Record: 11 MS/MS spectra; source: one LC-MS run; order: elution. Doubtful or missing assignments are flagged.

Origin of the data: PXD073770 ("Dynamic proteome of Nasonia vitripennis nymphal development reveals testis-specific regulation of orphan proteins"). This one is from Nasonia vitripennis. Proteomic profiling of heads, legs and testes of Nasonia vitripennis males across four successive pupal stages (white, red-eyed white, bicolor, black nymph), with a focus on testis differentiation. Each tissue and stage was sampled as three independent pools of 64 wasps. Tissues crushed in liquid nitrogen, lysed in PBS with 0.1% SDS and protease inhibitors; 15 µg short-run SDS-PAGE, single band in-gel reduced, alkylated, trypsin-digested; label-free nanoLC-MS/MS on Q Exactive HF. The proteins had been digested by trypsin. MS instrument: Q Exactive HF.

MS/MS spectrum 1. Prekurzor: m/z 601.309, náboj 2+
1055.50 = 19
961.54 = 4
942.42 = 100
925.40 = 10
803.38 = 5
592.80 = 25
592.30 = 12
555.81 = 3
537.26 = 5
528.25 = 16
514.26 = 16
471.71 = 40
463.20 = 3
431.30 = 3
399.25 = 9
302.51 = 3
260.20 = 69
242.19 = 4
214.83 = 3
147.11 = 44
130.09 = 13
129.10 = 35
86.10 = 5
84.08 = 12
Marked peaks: 147.11 -> y(1) +K, 260.20 -> y(2) +I, 803.38 -> y(7), 399.25 -> b(3) +RKN, 942.42 -> b(8), 471.71 -> b(8) 2+, 1055.50 -> b(9) +I, 528.25 -> b(9) 2+, 129.10 -> y(1)-H2O, 130.09 -> y(1)-NH3, 242.19 -> y(2)-H2O, 514.26 -> y(9)-H2O 2+, 925.40 -> b(8)-NH3, 463.20 -> b(8)-NH3 2+, 592.30 -> prec-H2O 2+, 592.80 -> prec-NH3 2+, 84.08 -> imm K-NH3, 86.10 -> imm L/I
ID: RKNPNGC(+57.02)DIK 0.90

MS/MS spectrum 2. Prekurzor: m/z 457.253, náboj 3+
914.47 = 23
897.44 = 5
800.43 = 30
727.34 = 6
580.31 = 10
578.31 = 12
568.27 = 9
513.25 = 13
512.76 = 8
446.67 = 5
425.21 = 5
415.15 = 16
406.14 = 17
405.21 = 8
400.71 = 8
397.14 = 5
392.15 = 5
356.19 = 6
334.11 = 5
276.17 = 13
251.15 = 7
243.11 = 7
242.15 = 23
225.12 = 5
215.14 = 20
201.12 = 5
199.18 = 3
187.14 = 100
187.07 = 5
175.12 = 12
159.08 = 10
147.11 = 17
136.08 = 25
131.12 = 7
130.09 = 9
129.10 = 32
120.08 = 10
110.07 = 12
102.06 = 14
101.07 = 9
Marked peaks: 147.11 -> y(1) +K, 800.43 -> y(7), 400.71 -> y(7) 2+, 914.47 -> y(8) +N, 578.31 -> y(10) 2+ +IQ, 215.14 -> b(2) +TI, 129.10 -> y(1)-H2O, 130.09 -> y(1)-NH3, 897.44 -> y(8)-NH3, 512.76 -> y(9)-H2O 2+, 513.25 -> y(9)-NH3 2+, 187.14 -> a(2), 159.08 -> internal DA-CO, 187.07 -> internal DA, 242.15 -> internal IQ, 243.11 -> internal QN, 101.07 -> imm Q
ID: TIIQNPNDAQKK 0.90

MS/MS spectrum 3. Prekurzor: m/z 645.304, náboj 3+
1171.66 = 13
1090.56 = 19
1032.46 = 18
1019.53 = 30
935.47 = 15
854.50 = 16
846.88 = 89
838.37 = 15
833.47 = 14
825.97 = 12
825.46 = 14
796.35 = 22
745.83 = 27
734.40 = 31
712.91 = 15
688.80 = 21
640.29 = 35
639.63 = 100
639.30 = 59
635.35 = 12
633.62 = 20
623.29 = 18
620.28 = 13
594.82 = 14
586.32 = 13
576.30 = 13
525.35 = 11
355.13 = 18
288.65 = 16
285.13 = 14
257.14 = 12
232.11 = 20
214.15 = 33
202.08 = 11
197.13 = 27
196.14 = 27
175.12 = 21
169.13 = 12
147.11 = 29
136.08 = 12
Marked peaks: 175.12 -> y(1) +R, 576.30 -> y(4) +MNR, 288.65 -> y(4) 2+, 620.28 -> y(10) 2+, 688.80 -> y(11) 2+ +H, 745.83 -> y(12) 2+ +N, 796.35 -> y(13) 2+ +T, 846.88 -> y(14) 2+ +T, 838.37 -> y(14)-NH3 2+, 214.15 -> a(2), 639.30 -> prec-H2O 3+, 639.63 -> prec-NH3 3+
ID: QITTNHENTGFDMNRR 0.90

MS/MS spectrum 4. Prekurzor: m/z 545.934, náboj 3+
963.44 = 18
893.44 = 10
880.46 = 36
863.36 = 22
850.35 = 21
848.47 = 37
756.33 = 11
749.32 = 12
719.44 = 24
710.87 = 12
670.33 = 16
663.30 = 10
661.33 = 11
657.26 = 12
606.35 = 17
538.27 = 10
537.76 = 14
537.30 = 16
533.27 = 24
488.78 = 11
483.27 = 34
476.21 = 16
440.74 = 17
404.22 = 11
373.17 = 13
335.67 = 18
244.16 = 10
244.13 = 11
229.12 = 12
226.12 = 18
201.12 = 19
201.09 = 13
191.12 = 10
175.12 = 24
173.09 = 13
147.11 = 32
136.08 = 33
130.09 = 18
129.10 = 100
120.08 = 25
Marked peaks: 175.12 -> y(1) +R, 404.22 -> y(4) +AAS, 533.27 -> y(5) +E, 670.33 -> y(6) +H, 335.67 -> y(6) 2+, 880.46 -> y(8) +PL, 440.74 -> y(8) 2+, 657.26 -> b(6), 756.33 -> b(7) +V
ID: HTETGMVPLHEAASR 0.90

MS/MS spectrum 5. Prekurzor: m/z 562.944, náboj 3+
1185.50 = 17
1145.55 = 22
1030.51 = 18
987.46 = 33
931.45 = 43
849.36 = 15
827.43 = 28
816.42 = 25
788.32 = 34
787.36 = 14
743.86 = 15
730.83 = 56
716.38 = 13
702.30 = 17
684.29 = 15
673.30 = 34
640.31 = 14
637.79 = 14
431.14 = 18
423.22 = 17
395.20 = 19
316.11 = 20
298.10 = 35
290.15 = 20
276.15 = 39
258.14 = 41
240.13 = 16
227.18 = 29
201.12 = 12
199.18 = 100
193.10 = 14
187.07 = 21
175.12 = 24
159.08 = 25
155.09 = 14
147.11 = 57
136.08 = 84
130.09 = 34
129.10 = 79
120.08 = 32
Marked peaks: 147.11 -> y(1) +K, 276.15 -> y(2) +E, 816.42 -> y(7), 931.45 -> y(8) +D, 1030.51 -> y(9) +V, 1145.55 -> y(10) +D, 637.79 -> y(11) 2+ +E, 730.83 -> y(13) 2+ +DA, 787.36 -> y(14) 2+ +L, 227.18 -> b(2) +LL, 129.10 -> y(1)-H2O, 130.09 -> y(1)-NH3, 258.14 -> y(2)-H2O, 640.31 -> b(12)-NH3 2+, 199.18 -> a(2), 159.08 -> internal DA-CO, 187.07 -> internal DA, 316.11 -> internal DAE, 431.14 -> internal DAED
ID: LLDAEDVDTARPDEK 0.99

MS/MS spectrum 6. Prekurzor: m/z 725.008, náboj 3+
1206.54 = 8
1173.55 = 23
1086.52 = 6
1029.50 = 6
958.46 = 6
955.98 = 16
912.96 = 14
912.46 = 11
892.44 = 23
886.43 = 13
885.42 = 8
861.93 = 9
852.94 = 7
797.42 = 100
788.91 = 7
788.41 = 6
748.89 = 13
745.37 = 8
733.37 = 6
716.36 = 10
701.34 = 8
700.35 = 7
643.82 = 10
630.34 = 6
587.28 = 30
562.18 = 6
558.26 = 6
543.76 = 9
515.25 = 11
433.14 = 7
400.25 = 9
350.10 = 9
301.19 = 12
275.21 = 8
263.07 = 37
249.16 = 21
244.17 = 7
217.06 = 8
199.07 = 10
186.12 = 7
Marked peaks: 275.21 -> y(2) +KK, 748.89 -> y(12) 2+, 797.42 -> y(13) 2+ +P, 861.93 -> y(14) 2+ +E, 912.46 -> y(15) 2+ +T, 955.98 -> y(16) 2+ +S, 263.07 -> b(2) +M(+15.99)D, 350.10 -> b(3) +S, 788.41 -> y(13)-H2O 2+, 788.91 -> y(13)-NH3 2+, 852.94 -> y(14)-H2O 2+, 199.07 -> b(2)-CH4SO, 433.14 -> b(4)-H2O, 562.18 -> b(5)-H2O, 912.96 -> y(15) 2+ isotope
ID: M(+15.99)DSTEPPYSEARFEEIKK 0.90

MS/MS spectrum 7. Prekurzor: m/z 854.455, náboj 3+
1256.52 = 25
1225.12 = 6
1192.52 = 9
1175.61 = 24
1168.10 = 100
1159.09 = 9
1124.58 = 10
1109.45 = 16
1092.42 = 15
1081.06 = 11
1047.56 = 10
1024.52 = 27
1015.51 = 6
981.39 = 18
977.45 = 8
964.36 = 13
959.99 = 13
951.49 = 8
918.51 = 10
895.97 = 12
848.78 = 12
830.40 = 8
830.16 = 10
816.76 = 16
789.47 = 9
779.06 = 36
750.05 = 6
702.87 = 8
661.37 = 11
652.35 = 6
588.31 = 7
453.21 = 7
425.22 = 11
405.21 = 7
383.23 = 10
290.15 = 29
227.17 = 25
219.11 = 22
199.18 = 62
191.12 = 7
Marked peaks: 1024.52 -> y(17) 2+, 1081.06 -> y(18) 2+ +L, 1124.58 -> y(19) 2+ +S, 750.05 -> y(19) 3+, 1168.10 -> y(20) 2+ +S, 779.06 -> y(20) 3+, 816.76 -> y(21) 3+ +I, 227.17 -> b(2) +II, 1015.51 -> y(17)-H2O 2+, 1159.09 -> y(20)-H2O 2+, 383.23 -> b(4)-H2O, 199.18 -> a(2), 848.78 -> prec-NH3 3+
ID: IISSLLQHMDSLIM(+15.99)TSSIKHYK 0.50; else IISSLLQHM(+15.99)DSLIMTSSIKHYK 0.10; else anything else 0.40
Too few site-determining ions to place the modification firmly.

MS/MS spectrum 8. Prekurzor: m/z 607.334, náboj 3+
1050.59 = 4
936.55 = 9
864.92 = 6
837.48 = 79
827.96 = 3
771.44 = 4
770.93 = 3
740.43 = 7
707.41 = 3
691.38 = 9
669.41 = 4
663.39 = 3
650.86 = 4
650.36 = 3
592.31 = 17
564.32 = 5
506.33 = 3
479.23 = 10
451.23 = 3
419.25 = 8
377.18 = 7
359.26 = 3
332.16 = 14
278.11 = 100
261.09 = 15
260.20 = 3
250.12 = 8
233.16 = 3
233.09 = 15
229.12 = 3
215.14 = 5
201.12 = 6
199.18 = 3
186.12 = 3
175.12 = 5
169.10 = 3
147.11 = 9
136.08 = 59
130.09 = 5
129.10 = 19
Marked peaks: 147.11 -> y(1) +K, 260.20 -> y(2) +L, 740.43 -> y(6), 837.48 -> y(7) +P, 419.25 -> y(7) 2+, 129.10 -> y(1)-H2O, 130.09 -> y(1)-NH3, 691.38 -> internal PLYGFL, 136.08 -> imm Y
ID: LGPM(+15.99)NPTKQPLYGFLK 0.90

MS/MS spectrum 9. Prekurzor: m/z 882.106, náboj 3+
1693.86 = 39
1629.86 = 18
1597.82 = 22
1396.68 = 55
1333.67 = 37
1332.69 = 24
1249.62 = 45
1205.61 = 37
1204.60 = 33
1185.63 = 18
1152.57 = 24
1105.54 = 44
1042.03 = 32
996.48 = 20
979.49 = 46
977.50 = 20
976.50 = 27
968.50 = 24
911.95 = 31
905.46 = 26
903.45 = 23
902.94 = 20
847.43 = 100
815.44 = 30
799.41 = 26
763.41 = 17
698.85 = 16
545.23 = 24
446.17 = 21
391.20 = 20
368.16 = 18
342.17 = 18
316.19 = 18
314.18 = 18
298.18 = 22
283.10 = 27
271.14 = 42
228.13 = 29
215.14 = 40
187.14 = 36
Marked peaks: 763.41 -> y(6), 979.49 -> y(8) +TD, 1249.62 -> y(11) +GNV, 1396.68 -> y(12) +F, 698.85 -> y(12) 2+, 1693.86 -> y(15) +PTV, 847.43 -> y(15) 2+, 911.95 -> y(16) 2+ +E, 968.50 -> y(17) 2+ +I, 1042.03 -> y(18) 2+ +F, 271.14 -> b(3) +VGN, 342.17 -> b(4) +A, 1332.69 -> y(12)-CH4SO, 1629.86 -> y(15)-CH4SO, 815.44 -> y(15)-CH4SO 2+, 902.94 -> y(16)-H2O 2+, 545.23 -> b(6)-NH3, 314.18 -> a(4), 298.18 -> internal PTV, 368.16 -> internal GYF
ID: VGNAGYFIEPTVFGNVTDEM(+15.99)KIAR 0.90

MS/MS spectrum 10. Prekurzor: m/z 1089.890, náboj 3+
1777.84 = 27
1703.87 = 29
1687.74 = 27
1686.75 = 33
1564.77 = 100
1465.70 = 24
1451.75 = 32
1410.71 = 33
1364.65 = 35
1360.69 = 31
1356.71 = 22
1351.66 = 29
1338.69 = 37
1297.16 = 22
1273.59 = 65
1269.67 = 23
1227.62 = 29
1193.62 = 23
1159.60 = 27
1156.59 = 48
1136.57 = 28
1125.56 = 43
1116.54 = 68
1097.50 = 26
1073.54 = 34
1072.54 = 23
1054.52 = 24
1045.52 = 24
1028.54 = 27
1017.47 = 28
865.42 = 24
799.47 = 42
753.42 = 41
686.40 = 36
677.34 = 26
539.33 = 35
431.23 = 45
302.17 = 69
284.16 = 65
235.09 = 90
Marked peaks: 235.09 -> y(2) +TD, 1703.87 -> y(16), 302.17 -> b(3) +TVT, 1054.52 -> b(10), 1125.56 -> b(11) +A, 1465.70 -> b(14) +PNE, 1564.77 -> b(15) +V, 1360.69 -> b(26) 2+, 284.16 -> b(3)-H2O, 431.23 -> b(4)-H2O, 1351.66 -> b(26)-H2O 2+, 1451.75 -> b(28)-H2O 2+
ID: TVTFPLNSGHAPNEVPDDKALIGFAQISITD 0.60; else anything else 0.40

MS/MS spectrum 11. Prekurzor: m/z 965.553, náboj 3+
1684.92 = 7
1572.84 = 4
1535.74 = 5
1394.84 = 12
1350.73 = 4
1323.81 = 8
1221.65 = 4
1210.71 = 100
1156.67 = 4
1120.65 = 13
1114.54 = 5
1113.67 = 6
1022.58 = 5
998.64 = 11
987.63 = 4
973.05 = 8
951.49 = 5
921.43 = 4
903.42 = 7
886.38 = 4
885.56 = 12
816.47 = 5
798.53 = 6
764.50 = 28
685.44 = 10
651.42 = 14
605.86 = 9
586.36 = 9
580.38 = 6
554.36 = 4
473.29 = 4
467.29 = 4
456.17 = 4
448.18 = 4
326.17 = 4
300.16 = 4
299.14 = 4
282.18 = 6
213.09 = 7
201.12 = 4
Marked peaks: 473.29 -> y(4), 586.36 -> y(5) +L, 685.44 -> y(6) +V, 798.53 -> y(7) +L, 885.56 -> y(8) +S, 998.64 -> y(9) +L, 1113.67 -> y(10) +D, 1210.71 -> y(11) +P, 605.86 -> y(11) 2+, 1323.81 -> y(12) +I, 1394.84 -> y(13) +A, 448.18 -> b(4), 921.43 -> b(9), 1684.92 -> b(16), 903.42 -> b(9)-H2O, 1114.54 -> b(11)-NH3, 201.12 -> internal SL, 213.09 -> internal PD, 282.18 -> internal AIP, 326.17 -> internal IPD, 580.38 -> internal PIKQI, 651.42 -> internal PIKQIA
ID: FGNESLSSVPIKQIAIPDLSLVLQLGR 0.90